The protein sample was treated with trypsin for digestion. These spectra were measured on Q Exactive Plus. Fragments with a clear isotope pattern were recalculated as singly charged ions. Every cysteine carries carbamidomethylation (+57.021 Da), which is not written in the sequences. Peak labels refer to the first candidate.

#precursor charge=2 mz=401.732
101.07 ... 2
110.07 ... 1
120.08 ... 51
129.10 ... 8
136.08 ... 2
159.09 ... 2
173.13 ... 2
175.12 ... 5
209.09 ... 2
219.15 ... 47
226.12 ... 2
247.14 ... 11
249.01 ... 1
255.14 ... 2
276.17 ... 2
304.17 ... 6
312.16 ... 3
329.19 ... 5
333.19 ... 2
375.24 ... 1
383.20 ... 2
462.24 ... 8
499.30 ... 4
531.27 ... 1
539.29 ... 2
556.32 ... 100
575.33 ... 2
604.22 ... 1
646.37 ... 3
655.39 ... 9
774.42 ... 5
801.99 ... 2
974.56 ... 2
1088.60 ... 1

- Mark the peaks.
  175.12 y1 +R, 329.19 y3 +GP, 499.30 y5 +VA, 556.32 y6 +G, 655.39 y7 +V, 247.14 b2 +FV, 304.17 b3 +G, 255.14 y2-NH3, 312.16 y3-NH3, 383.20 y4-NH3, 539.29 y6-NH3, 219.15 a2, 226.12 int(AGP), 120.08 Imm-F

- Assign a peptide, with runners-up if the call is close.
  {"FVGVAGPR": "confident, 98%"}

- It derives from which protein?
  Lipid-A-disaccharide synthase (lpxB, Q8X8X7), residues 38 to 45.